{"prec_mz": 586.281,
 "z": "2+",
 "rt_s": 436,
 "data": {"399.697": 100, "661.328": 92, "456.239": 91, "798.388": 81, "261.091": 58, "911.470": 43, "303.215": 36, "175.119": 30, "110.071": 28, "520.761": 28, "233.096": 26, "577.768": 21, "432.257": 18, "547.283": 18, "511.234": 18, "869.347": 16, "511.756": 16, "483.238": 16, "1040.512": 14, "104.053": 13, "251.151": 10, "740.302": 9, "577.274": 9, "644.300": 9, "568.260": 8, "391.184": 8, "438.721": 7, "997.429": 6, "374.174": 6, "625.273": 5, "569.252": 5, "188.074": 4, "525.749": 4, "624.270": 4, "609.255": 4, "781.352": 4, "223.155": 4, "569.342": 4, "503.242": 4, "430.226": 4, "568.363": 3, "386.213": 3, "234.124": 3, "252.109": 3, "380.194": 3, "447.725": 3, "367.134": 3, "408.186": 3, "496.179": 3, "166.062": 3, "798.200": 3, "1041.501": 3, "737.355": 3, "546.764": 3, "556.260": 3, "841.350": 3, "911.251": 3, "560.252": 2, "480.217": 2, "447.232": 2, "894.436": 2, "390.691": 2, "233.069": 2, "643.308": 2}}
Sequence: MELHNDEKR
Probability correct: 0.99
Theoretical neutral mass: 1170.5452 Da
Explained intensity: 89%
Backbone bonds with an ion: 8 of 8
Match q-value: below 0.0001
Protein: Phenylalanine--tRNA ligase alpha subunit (pheS, Q6LX56)
Taxon: Methanococcus maripaludis
Stretches of unproven order: none
Explained peaks: {"104.053": "immonium M", "110.071": "immonium H", "175.119": "y(1)", "223.155": "internal LH-CO", "233.096": "a(2)", "251.151": "internal LH", "252.109": "internal HN", "261.091": "b(2)", "303.215": "y(2)", "367.134": "internal HND", "374.174": "b(3)", "380.194": "internal ELH", "390.691": "y(6)-H2O++", "391.184": "y(6)-NH3++", "399.697": "y(6)++", "432.257": "y(3)", "447.232": "y(7)-H2O++", "447.725": "y(7)-NH3++", "456.239": "y(7)++", "483.238": "a(4)", "496.179": "internal HNDE", "511.234": "b(4)", "511.756": "y(8)-H2O++", "520.761": "y(8)++", "547.283": "y(4)", "577.274": "prec-H2O++", "577.768": "prec-NH3++", "625.273": "b(5)", "644.300": "y(5)-NH3", "661.328": "y(5)", "740.302": "b(6)", "798.388": "y(6)", "841.350": "a(7)", "869.347": "b(7)", "894.436": "y(7)-NH3", "911.470": "y(7)", "1040.512": "y(8)"}

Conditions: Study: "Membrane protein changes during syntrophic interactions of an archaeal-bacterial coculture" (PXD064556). Species listed for the study: Nitratidesulfovibrio vulgaris str. Hildenborough and Methanococcus maripaludis S2. The sample: treatment: monoculture; material: whole cells; medium: CCMA medium, anaerobic, 37 °C; time: stationary phase. Peptides were generated by digestion with trypsin. MS2 spectra: HCD, acquired on Orbitrap Exploris 480.